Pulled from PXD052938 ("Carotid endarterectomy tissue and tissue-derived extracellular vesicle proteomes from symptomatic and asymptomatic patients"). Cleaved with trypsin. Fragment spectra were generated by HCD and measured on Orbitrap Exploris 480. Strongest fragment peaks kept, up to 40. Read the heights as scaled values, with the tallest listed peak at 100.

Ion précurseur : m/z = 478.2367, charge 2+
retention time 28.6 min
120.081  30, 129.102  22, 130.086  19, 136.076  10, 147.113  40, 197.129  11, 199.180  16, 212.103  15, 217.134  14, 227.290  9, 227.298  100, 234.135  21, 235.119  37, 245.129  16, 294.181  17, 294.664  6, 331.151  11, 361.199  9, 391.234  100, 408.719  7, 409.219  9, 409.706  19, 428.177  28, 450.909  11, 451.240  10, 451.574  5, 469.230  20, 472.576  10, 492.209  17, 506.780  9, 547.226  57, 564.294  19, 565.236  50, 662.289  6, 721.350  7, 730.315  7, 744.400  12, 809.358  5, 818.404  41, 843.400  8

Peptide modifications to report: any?
None to report.

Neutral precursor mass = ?
A neutral mass of 954.459 Da follows from (m/z − 1.00728) × 2.

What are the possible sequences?
- HPNTDPFK	0.98

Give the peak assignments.
Imm-F 120.081
y1-H2O 129.102
y1-NH3 130.086
y1 147.113
internal PN 212.103
internal PF-CO 217.134
b2 235.119
internal PF 245.129
y2 294.181
b3-H2O 331.151
y3 391.234
y7²⁺ 409.706
internal PNTD 428.177
prec-H2O²⁺ 469.230
b5-H2O 547.226
b5 565.236
b6 662.289
y6 721.350
b7 809.358
y7 818.404

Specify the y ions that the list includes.
y1, y2, y3, y6 and y7.

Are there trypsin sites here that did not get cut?
It has none.

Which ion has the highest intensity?
The peak at m/z 391.234 comes from y3, that is, the last 3 residues (PFK), charge 1+.

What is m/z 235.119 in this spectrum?
Peak at m/z 235.119, assigned b2: the first 2 residues (HP), charge 1+.